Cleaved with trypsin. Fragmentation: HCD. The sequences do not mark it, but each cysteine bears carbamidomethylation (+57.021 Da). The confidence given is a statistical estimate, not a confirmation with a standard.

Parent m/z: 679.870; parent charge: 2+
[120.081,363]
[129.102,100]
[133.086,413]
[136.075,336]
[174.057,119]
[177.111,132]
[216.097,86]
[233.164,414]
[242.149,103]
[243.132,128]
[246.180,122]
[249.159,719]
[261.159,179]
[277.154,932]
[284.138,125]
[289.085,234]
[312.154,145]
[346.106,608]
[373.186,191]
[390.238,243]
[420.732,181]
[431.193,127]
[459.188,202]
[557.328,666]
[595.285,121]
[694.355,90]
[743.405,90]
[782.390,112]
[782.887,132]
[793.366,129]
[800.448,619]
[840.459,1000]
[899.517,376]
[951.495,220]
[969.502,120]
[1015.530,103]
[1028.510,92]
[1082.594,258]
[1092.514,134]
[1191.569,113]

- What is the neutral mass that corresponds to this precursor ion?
  The neutral mass is 1357.725 Da, from (m/z − 1.00728) × 2.

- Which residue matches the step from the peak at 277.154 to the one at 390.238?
  The two peaks differ by 113.084; this matches leucine or isoleucine (L/I), residue mass 113.084.

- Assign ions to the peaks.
  y2 = 246.180 | y5 = 557.328 | y6 = 743.405 | y7 = 840.459 | y7^2+ = 420.732 | y8 = 969.502 | y9 = 1082.594 | b2 = 277.154 | b3 = 390.238 | y1-H2O = 129.102 | y8-H2O = 951.495 | a2 = 249.159 | internal LQ[+0.9840] = 243.132 | internal PW = 284.138 | internal PVD = 312.154 | internal PWPVD = 595.285 | internal PWPVDV = 694.355 | immonium Y = 136.075

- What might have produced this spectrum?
  LYLQ[+0.9840]PWPVDVK
P(correct): 0.99

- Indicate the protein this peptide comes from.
  Ankyrin repeat and SOCS box protein 6 (ASB6, Q9NWX5), residues 385 to 395.

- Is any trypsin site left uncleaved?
  No site was missed.

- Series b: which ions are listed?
  b2 and b3.